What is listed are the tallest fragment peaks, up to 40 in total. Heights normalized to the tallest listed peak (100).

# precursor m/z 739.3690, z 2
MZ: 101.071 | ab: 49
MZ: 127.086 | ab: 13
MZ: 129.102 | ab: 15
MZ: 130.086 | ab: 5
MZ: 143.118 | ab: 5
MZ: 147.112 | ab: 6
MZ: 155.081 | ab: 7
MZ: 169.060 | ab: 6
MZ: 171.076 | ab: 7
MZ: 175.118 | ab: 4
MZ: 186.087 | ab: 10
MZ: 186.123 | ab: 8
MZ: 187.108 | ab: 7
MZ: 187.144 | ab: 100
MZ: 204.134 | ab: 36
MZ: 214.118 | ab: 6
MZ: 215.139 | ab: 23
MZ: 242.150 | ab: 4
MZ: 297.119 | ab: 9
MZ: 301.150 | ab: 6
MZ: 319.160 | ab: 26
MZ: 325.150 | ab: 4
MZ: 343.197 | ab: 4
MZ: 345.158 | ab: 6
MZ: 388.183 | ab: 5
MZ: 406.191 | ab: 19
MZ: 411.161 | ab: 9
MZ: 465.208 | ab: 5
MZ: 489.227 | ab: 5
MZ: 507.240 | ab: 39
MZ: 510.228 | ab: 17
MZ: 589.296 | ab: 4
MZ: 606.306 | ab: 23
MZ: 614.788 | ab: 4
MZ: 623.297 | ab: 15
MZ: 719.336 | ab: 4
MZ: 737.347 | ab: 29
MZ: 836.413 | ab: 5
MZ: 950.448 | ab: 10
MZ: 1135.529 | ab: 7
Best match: TLQGQNVMVTSN(deam)GK (99%)
Chemical formula: C60H104N18O23S; Monoisotopic mass: 1476.7242 Da; Error: -0.5 ppm; Share of listed intensity explained: 82%; Bonds covered: 10 of 13; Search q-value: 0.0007; Residues the ladder does not order: T1-L2, G4-N6
Assigned peaks: immonium Q (101.071), y1-H2O (129.102), y1-NH3 (130.086), y1 (147.112), int QG (186.087), y2-H2O (186.123), y2-NH3 (187.108), a2 (187.144), y2 (204.134), int NV (214.118), b2 (215.139), int LQ (242.150), y3-H2O (301.150), y3 (319.160), b3 (343.197), int NVM (345.158), y4-H2O (388.183), y4 (406.191), y5-H2O (489.227), y5 (507.240), y6 (606.306), y12-H2O(2+) (623.297), y7-H2O (719.336), y7 (737.347), y8 (836.413), y11 (1135.529)

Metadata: Protein digestion was performed with trypsin. The instrument in this experiment was Q Exactive; ions were fragmented by HCD.